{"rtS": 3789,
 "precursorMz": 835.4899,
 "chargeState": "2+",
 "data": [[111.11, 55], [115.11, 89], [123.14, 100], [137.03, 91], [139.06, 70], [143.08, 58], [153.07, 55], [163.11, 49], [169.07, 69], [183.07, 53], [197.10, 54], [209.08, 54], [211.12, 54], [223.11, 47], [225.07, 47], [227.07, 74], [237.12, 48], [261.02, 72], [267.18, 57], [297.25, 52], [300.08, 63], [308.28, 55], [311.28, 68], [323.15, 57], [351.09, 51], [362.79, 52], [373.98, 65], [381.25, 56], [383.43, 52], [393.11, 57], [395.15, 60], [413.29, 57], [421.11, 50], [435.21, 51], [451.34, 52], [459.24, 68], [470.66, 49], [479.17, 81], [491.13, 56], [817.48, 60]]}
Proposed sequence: GIELTLESLLNILNK (90%)
Modifications: none
Formula: C75H132N18O24
Mass error: -0.6 ppm
Explained intensity: 16%
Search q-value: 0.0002
Source protein: Protein GrpE 2 (grpE2, P57281)
Residues: 115-129
Residues whose order the peaks leave open: G1-E3, T5-I12, N14-K15
Peak assignments: 261.02 [y2], 373.98 [y3], 300.08 [b3], 395.15 [b4-H2O], 143.08 [a2], 413.29 [b4]

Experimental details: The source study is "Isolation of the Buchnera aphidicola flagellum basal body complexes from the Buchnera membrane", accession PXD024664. Biological source: Buchnera aphidicola str. APS (Acyrthosiphon pisum). Sample details: strain: APS (symbiont of Acyrthosiphon pisum); material: Buchnera cells isolated from pea aphids; host: Acyrthosiphon pisum line LSR1, 4th instar. Proteins were digested with trypsin. The mass spectrometer used for acquisition was Orbitrap Fusion. The fragment scans are low resolution (about ±0.5 m/z).